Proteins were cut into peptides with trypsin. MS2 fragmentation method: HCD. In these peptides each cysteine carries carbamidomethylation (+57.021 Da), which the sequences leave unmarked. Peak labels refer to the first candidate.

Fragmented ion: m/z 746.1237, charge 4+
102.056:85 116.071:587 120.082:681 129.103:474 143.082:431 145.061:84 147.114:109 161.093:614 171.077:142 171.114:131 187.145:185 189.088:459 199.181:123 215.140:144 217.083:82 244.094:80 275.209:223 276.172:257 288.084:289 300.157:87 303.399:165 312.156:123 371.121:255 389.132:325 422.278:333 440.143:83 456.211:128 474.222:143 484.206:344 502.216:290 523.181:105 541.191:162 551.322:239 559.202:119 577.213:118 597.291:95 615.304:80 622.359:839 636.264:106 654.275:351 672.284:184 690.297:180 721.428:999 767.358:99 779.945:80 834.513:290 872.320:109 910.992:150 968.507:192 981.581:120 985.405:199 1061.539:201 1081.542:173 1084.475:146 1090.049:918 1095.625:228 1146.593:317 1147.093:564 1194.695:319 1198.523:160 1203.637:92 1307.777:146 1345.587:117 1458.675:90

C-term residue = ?
K (lysine).

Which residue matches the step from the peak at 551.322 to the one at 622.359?
Spacing 71.037 -> alanine (A), residue mass 71.037.

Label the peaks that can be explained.
102.06: immonium E | 120.08: immonium F | 129.10: y(1)-H2O | 147.11: y(1) | 161.09: a(2) | 171.08: b(2)-H2O | 171.11: internal-LG | 187.15: internal-TL-CO | 189.09: b(2) | 215.14: internal-TL | 217.08: internal-TN(deam) | 244.09: internal-GGE | 275.21: y(2) | 276.17: internal-FK | 288.08: internal-N(deam)GD | 300.16: internal-VAE | 389.13: internal-TN(deam)GD | 422.28: y(3) | 551.32: y(4) | 559.20: b(6)-H2O | 577.21: b(6) | 622.36: y(5) | 672.28: b(7)-H2O | 690.30: b(7) | 721.43: y(6) | 779.95: y(13)++ | 834.51: y(7) | 910.99: y(15)++ | 968.51: y(16)++ | 981.58: y(8) | 1061.54: y(18)++ | 1081.54: y(19)-NH3++ | 1090.05: y(19)++ | 1095.63: y(9) | 1146.59: y(20)++ | 1147.09: y(20)++ isotope | 1194.70: y(10) | 1307.78: y(11)

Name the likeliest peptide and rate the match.
  STN(deam)GDTLLGGEDFDNHIVNFLVAEFKK | 90%

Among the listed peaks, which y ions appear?
y1, y2, y3, y4, y5, y6, y7, y8, y9, y10, y11, y13, y15, y16, y18, y19 and y20.

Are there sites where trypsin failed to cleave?
The enzyme failed to cut after K26, giving a count of 1.

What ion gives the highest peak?
The ion y(6) gives the peak at m/z 721.428; it corresponds to the last 6 residues (VAEFKK), charge 1+.

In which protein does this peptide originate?
Heat shock 70 kDa protein cognate 5 (Hsc70-5, P29845), residues 266 to 292.